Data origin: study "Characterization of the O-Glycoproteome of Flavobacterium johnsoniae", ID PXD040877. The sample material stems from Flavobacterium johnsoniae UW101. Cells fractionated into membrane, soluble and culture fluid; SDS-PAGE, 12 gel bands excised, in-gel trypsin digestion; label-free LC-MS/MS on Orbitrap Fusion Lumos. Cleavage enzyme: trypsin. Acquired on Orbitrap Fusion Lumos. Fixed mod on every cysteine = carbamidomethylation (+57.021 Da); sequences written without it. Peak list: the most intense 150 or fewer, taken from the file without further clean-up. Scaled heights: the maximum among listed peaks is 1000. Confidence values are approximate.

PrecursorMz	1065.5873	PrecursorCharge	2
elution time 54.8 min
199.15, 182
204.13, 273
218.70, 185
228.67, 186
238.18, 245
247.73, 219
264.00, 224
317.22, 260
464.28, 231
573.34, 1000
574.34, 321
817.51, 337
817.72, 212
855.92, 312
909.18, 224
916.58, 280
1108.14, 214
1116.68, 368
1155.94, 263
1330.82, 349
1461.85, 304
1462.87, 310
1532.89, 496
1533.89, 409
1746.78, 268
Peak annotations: 817.51 y7 | 916.58 y8 +V | 1116.68 y10 +SL | 1330.82 y12 +LT | 1461.85 y13 +M | 1532.89 y14 +A | 1533.89 y14 13C
Peptide: DGPSAGIAMLTSLVSLLTQKK
Chance of being right: 0.90
Other possibilities: none
Modifications: none
Precursor mass error: -7.8 ppm
Matched intensity: 33%
Protein: Lon protease (lon, A5FG89)
Position in protein: 710-730
Taxon: Flavobacterium johnsoniae
Residues whose order the peaks leave open: D1-I7, L10-T11, S12-L13, S15-K21